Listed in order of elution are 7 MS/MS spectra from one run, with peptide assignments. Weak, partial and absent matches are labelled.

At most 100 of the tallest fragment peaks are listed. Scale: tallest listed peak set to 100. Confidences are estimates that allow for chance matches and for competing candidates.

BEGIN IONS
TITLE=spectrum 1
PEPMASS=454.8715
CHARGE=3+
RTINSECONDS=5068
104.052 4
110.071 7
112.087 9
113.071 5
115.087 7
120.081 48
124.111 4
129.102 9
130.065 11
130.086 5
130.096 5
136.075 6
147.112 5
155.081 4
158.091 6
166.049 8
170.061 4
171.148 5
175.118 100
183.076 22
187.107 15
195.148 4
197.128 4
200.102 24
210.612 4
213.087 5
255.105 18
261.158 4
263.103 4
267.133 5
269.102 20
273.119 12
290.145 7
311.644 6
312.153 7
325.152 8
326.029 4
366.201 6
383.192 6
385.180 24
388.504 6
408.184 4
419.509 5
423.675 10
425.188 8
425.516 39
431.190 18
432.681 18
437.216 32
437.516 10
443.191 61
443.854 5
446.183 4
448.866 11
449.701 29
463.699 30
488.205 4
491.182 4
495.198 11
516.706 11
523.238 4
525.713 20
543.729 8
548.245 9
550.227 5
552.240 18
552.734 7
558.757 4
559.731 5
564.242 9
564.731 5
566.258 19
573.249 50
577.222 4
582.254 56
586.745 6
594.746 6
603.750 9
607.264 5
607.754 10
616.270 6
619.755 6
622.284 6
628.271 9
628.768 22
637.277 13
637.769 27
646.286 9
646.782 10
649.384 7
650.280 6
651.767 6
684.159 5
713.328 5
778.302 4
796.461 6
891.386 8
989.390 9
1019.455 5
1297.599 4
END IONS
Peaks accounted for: 175.118 is y1 | 290.145 is y2 | 437.216 is y3 | 566.258 is y4 | 713.328 is y5 | 525.713 is y8^2+ | 582.254 is y9^2+ | 388.504 is y9^3+ | 646.286 is y10^2+ | 431.190 is y10^3+ | 200.102 is b2 | 650.280 is b6 | 158.091 is y1-NH3 | 273.119 is y2-NH3 | 548.245 is y4-H2O | 516.706 is y8-H2O^2+ | 573.249 is y9-H2O^2+ | 637.277 is y10-H2O^2+ | 637.769 is y10-NH3^2+ | 183.076 is b2-NH3 | 622.284 is a6 | 448.866 is prec-H2O^3+ | 261.158 is int IF | 263.103 is int FD | 112.087 is Imm-R-NH3 | 120.081 is Imm-F | 646.782 is y10^2+ M+1
Proposed peptide: AQLGEIFEFDR + a calcium ion in place of two protons (+37.947 Da) (site open)
Probability: 90%

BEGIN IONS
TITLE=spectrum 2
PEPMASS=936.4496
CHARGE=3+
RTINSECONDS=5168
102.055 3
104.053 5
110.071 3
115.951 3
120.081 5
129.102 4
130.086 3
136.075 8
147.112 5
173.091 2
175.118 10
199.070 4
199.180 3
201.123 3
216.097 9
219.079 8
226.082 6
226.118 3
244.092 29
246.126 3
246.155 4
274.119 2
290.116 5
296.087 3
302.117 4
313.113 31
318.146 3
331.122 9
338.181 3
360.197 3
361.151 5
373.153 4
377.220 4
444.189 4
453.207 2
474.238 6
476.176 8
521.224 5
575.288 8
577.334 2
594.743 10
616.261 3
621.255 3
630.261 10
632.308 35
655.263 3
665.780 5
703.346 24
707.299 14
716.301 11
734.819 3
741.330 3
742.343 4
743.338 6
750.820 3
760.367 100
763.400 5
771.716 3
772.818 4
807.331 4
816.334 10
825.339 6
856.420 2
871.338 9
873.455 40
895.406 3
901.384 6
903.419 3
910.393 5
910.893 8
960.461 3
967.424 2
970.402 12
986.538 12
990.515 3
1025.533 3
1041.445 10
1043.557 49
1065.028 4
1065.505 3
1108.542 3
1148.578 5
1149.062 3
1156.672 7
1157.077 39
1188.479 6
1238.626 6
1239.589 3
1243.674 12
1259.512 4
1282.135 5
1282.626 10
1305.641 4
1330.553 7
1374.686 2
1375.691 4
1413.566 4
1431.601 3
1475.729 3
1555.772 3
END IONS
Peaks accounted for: 175.118 is y1 | 246.155 is y2 | 360.197 is y3 | 474.238 is y4 | 575.288 is y5 | 632.308 is y6 | 703.346 is y7 | 760.367 is y8 | 873.455 is y9 | 986.538 is y10 | 1043.557 is y11 | 1243.674 is y13 | 201.123 is b2 | 338.181 is b3 | 453.207 is b4 | 655.263 is b6 | 871.338 is b8 | 970.402 is b9 | 1041.445 is b10 | 521.224 is b10^2+ | 1188.479 is b11 | 594.743 is b11^2+ | 1259.512 is b12 | 630.261 is b12^2+ | 1330.553 is b13 | 665.780 is b13^2+ | 1431.601 is b14 | 716.301 is b14^2+ | 825.339 is b16^2+ | 910.393 is b18^2+ | 743.338 is y8-NH3 | 856.420 is y9-NH3 | 621.255 is b12-H2O^2+ | 707.299 is b14-H2O^2+ | 772.818 is b15-H2O^2+ | 816.334 is b16-H2O^2+ | 901.384 is b18-H2O^2+ | 173.091 is int AT | 216.097 is int TN | 219.079 is int AM[+15.9949] | 290.116 is int AM[+15.9949]A | 318.146 is int VAM[+15.9949] | 361.151 is int AM[+15.9949]AA | 102.055 is Imm-E | 104.053 is Imm-M | 110.071 is Imm-H | 910.893 is b18^2+ M+1
Proposed peptide: LSHDSDSEVAM[+15.9949]AATMSLGLIGAGTNNAR picked at isotope +2
Probability: 99%
Molecular formula: C113H189N35O44S2
Monoisotopic mass: 2804.3069 Da
Share of listed intensity explained: 63%

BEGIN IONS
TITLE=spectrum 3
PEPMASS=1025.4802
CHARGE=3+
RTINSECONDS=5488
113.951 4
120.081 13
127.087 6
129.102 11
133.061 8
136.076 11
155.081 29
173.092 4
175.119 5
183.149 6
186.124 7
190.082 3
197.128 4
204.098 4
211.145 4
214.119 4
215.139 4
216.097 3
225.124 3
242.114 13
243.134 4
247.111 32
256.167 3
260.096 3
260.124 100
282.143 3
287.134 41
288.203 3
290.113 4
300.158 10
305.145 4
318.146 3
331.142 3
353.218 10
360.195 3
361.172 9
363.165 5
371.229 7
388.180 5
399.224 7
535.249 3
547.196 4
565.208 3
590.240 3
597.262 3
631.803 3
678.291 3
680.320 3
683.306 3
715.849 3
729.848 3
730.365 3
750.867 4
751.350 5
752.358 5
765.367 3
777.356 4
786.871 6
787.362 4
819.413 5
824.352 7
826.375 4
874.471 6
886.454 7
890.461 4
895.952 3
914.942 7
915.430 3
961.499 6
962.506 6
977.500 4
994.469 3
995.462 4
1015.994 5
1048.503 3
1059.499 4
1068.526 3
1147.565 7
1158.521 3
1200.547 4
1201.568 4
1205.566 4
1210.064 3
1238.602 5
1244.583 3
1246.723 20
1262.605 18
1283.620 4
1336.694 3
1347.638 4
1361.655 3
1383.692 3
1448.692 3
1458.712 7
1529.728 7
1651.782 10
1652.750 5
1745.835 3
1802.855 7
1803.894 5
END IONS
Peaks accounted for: 260.124 is y3 | 361.172 is y4 | 155.081 is b2 | 1147.565 is b11 | 1262.605 is b12 | 631.803 is b12^2+ | 680.320 is b13^2+ | 242.114 is y3-H2O | 1059.499 is b10-NH3 | 1244.583 is b12-H2O | 127.087 is a2 | 287.134 is int ATN | 363.165 is int TNF | 120.081 is Imm-F | 136.076 is Imm-Y
Proposed peptide: GPIENLSDHLADPTVNN[+0.9840]AWAYATNFTPGS picked at isotope +1
Probability: 30%
Competing matches: GPIENLSDHLADPTVN[+0.9840]NAWAYATNFTPGS picked at isotope +1, 25%; GPIENLSDHLADPTVNNAWAYATN[+0.9840]FTPGS picked at isotope +1, 25%; GPIENLSDHLADPTVNNAWAYATNFTPGS picked at isotope +2, 5%
Either deamidation, or the instrument picked a heavier isotope.

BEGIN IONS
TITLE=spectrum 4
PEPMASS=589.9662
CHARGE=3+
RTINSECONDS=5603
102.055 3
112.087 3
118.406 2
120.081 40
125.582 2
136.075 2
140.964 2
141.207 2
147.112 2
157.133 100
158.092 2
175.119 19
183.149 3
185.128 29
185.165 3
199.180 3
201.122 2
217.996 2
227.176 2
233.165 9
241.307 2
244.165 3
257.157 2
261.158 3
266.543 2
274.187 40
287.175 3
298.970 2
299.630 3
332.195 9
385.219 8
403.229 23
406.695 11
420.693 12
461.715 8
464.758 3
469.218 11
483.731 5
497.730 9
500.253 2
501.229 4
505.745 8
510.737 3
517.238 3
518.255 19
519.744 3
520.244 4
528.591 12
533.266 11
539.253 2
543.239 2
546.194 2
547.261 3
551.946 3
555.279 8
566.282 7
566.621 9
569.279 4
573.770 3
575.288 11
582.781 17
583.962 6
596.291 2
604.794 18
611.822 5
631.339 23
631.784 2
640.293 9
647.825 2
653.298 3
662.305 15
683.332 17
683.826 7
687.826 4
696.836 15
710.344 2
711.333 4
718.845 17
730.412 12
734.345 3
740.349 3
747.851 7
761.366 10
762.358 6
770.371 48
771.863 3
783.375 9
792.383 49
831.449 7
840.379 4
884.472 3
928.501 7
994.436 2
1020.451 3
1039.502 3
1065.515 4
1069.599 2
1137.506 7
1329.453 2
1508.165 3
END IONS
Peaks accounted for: 175.119 is y1 | 274.187 is y2 | 403.229 is y3 | 518.255 is y4 | 631.339 is y5 | 730.412 is y6 | 831.449 is y7 | 928.501 is y8 | 464.758 is y8^2+ | 662.305 is y11^2+ | 718.845 is y12^2+ | 792.383 is y13^2+ | 528.591 is y13^3+ | 566.282 is y14^3+ | 185.128 is b2 | 332.195 is b3 | 711.333 is b6 | 840.379 is b7 | 158.092 is y1-NH3 | 257.157 is y2-NH3 | 385.219 is y3-H2O | 501.229 is y4-NH3 | 653.298 is y11-H2O^2+ | 783.375 is y13-H2O^2+ | 157.133 is a2 | 583.962 is prec-H2O^3+ | 201.122 is int TV | 233.165 is int IF-CO | 261.158 is int IF | 102.055 is Imm-E | 112.087 is Imm-R-NH3 | 120.081 is Imm-F | 566.621 is y14^3+ M+1
Proposed peptide: AIFLDLEPTVIDEVR with a calcium ion in place of two protons (+37.947 Da); the site is not settled
Probability: 90%

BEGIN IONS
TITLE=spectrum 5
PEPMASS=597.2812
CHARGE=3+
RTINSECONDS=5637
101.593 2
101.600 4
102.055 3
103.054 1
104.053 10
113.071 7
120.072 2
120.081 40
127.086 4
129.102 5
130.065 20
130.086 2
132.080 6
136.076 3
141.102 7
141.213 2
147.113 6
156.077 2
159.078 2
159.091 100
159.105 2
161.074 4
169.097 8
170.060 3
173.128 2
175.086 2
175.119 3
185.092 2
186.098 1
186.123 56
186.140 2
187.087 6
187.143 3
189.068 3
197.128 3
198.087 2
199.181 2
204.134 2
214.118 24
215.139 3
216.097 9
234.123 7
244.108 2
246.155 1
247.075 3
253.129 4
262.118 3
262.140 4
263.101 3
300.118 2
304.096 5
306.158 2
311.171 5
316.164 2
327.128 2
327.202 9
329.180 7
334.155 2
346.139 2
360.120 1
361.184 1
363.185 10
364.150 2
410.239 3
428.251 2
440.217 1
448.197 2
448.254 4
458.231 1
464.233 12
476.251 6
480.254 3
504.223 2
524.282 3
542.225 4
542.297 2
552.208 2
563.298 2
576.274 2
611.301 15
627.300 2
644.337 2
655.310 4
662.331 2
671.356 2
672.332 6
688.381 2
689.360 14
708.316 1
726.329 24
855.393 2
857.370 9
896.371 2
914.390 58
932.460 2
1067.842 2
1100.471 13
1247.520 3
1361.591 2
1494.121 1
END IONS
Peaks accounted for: 147.113 is y1 | 262.140 is y2 | 363.185 is y3 | 464.233 is y4 | 611.301 is y5 | 306.158 is y5^2+ | 726.329 is y6 | 857.370 is y7 | 914.390 is y8 | 1100.471 is y9 | 1247.520 is y10 | 1361.591 is y11 | 214.118 is b2 | 327.202 is b3 | 428.251 is b4 | 542.297 is b5 | 689.360 is b6 | 932.460 is b8 | 129.102 is y1-H2O | 130.086 is y1-NH3 | 708.316 is y6-H2O | 896.371 is y8-H2O | 542.225 is y9-NH3^2+ | 410.239 is b4-H2O | 524.282 is b5-H2O | 671.356 is b6-H2O | 672.332 is b6-NH3 | 186.123 is a2 | 161.074 is int GM-CO | 187.143 is int LT-CO | 189.068 is int GM | 197.128 is int LT-H2O | 198.087 is int TN-H2O | 215.139 is int LT | 216.097 is int TN | 234.123 is int NF-CO | 244.108 is int WG | 247.075 is int MD | 262.118 is int NF | 263.101 is int DF | 304.096 is int GMD | 311.171 is int LTN-H2O | 329.180 is int LTN | 334.155 is int FW | 346.139 is int DFT-H2O | 364.150 is int DFT | 448.197 is int NFW | 476.251 is int LTNF | 104.053 is Imm-M | 120.081 is Imm-F | 159.091 is Imm-W
Proposed peptide: NVLTNFWGMDFTTDK picked at isotope +1
Probability: 99%
Molecular formula: C81H117N19O25S
Monoisotopic mass: 1787.8189 Da
Share of listed intensity explained: 78%

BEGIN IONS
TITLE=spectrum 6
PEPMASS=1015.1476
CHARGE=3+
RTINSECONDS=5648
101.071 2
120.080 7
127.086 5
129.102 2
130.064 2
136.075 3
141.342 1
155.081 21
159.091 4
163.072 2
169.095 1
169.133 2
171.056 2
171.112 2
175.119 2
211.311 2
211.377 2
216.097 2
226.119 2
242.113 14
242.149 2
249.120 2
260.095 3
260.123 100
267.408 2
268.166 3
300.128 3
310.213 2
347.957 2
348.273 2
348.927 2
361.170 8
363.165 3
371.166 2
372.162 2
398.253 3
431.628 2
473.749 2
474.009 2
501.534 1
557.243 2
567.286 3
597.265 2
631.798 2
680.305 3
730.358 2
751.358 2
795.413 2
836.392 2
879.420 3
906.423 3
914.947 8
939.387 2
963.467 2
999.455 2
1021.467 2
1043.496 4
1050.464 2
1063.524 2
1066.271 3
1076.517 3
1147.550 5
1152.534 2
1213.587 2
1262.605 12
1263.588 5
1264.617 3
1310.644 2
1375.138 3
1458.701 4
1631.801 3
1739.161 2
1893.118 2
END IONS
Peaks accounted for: 163.072 is y2 | 260.123 is y3 | 361.170 is y4 | 155.081 is b2 | 268.166 is b3 | 963.467 is b9 | 1076.517 is b10 | 1262.605 is b12 | 631.798 is b12^2+ | 1458.701 is b14 | 879.420 is b17^2+ | 914.947 is b18^2+ | 1043.496 is b20^2+ | 242.113 is y3-H2O | 906.423 is b18-NH3^2+ | 999.455 is b19-NH3^2+ | 127.086 is a2 | 171.112 is int VA | 216.097 is int TN | 249.120 is int FT | 300.128 is int ANN | 363.165 is int TNF | 371.166 is int ANNA | 372.162 is int NAW | 567.286 is int PVANNA | 120.080 is Imm-F | 136.075 is Imm-Y | 159.091 is Imm-W
Proposed peptide: GPIENLSDHLADPVANNAWAYATNFTPGS picked at isotope +1
Probability: 90%
Molecular formula: C135H196N36O45
Monoisotopic mass: 3041.4155 Da
Share of listed intensity explained: 70%

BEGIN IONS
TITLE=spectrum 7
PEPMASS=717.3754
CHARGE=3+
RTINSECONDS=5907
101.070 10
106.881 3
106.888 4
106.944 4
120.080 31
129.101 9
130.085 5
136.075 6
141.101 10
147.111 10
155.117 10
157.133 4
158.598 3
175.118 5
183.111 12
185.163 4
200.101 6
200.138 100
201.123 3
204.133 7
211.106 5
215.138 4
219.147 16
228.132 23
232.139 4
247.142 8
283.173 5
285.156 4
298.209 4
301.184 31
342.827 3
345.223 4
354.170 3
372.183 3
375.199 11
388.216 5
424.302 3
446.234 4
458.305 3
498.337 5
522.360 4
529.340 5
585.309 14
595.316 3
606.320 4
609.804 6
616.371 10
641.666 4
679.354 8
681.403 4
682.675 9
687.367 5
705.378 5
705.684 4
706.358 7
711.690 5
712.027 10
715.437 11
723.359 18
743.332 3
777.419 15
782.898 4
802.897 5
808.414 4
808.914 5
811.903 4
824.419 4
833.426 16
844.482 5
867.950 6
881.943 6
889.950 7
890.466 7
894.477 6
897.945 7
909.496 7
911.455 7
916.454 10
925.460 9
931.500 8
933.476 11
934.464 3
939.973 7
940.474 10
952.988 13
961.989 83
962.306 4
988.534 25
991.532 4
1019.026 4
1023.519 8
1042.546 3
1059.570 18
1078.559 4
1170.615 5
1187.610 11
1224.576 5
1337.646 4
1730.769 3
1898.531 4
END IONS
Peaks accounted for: 147.111 is y1 | 204.133 is y2 | 301.184 is y3 | 388.216 is y4 | 606.320 is y6 | 1224.576 is y12 | 782.898 is y15^2+ | 833.426 is y16^2+ | 933.476 is y18^2+ | 961.989 is y19^2+ | 641.666 is y19^3+ | 679.354 is y20^3+ | 228.132 is b2 | 285.156 is b3 | 372.183 is b4 | 129.101 is y1-H2O | 130.085 is y1-NH3 | 283.173 is y3-H2O | 824.419 is y16-H2O^2+ | 952.988 is y19-H2O^2+ | 211.106 is b2-NH3 | 354.170 is b4-H2O | 909.496 is b9-NH3 | 200.138 is a2 | 711.690 is prec-NH3^3+ | 183.111 is int SI-H2O | 201.123 is int SI | 215.138 is int IT | 101.070 is Imm-Q | 120.080 is Imm-F | 712.027 is prec-NH3^3+ M+1
Proposed peptide: NIGSITQVIGPVLDVAFSPGK, carrying a calcium ion in place of two protons (+37.947 Da) at an undetermined site
Probability: 90%

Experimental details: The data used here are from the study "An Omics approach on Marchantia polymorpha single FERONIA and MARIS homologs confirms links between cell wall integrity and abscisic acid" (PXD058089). Material from Marchantia polymorpha was analysed. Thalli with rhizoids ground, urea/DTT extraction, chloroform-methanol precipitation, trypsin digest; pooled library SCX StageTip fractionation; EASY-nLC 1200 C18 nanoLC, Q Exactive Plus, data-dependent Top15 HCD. Sample details: run type: fraction series; material: thallus with rhizoids; pooled conditions: Tak-1, Tak-2, Mpfer-1, Mpmri-1; extract: strong cation exchange fractionation; fraction: SCX fraction 8. The protease here was trypsin. Peptides were fragmented with HCD and the spectra were recorded on Q Exactive Plus.